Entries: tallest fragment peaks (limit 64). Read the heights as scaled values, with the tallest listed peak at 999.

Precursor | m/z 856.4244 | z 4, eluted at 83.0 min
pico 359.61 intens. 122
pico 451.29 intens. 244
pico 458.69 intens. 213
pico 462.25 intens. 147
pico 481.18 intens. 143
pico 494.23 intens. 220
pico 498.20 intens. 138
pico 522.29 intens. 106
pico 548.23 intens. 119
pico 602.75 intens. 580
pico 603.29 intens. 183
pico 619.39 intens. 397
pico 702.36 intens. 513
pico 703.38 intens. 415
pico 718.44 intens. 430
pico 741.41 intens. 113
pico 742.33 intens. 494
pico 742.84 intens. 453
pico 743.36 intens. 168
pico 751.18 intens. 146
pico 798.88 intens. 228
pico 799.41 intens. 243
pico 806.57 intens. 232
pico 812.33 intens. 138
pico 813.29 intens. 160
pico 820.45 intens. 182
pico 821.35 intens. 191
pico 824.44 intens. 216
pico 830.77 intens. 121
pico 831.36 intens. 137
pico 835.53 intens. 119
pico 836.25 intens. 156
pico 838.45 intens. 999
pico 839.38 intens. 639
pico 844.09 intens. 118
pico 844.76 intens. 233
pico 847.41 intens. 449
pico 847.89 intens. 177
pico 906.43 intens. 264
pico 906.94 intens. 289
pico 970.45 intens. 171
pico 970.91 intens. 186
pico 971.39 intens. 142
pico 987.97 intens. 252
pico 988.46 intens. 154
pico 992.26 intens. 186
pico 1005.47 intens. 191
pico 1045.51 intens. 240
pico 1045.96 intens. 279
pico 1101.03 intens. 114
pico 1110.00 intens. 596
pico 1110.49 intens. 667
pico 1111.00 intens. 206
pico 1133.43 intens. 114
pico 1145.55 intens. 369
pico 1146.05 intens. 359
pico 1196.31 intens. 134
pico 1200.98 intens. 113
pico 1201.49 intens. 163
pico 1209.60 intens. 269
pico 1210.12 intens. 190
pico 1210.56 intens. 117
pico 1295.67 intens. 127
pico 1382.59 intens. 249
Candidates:
1. (tmtpro)-DQAVESAQAEDYSQLPGEDHILEHLPAR (confidence 99%)
PTMs: a TMTpro tag on the N-terminus
Elemental formula: C141[13C]7H229N39[15N]2O52
Theoretical neutral mass: 3421.6711 Da
Precursor mass error: -0.8 ppm
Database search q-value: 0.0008
Protein: Patatin-like phospholipase domain-containing protein 2 (PNPLA2, Q96AD5)
Protein positions: 276-303
Taxon: Homo sapiens
Residues whose order the peaks leave open: D1-Q2, S13-Q14, P16-I21, L22-R28
Marked peaks:
548.23 → b2
619.39 → b3
718.44 → b4
742.33 → y13^2
799.41 → y14^2
830.77 → y22^3
835.53 → y7
847.41 → b5
906.94 → y16^2
970.91 → b15^2
987.97 → y17^2
1005.47 → b7
1045.96 → y18^2
1110.49 → y19^2
1133.43 → b8
1145.55 → y20^2
1209.60 → y21^2

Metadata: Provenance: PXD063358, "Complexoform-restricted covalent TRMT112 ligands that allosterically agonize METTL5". Species sampled: Homo sapiens. Conditions of this sample: strain: Ramos; material: cells; extract: streptavidin enrichment of probe-labelled proteins (protein-directed ABPP); method: TMT multiplex, MS3, Orbitrap; multiplexed conditions: DMSO or competitors FWG-1A, FWG-1B, FWG-2A, FWG-2B (50 µM, 3 h) followed by alkyne probes FWG-3A, FWG-3B, FWG-4A, FWG-4B (10 µM, 1 h); fraction: 04. The peptides result from digestion with trypsin. Fragment ions were generated by CID. Fragments were measured at unit resolution, so match them within 0.5 m/z.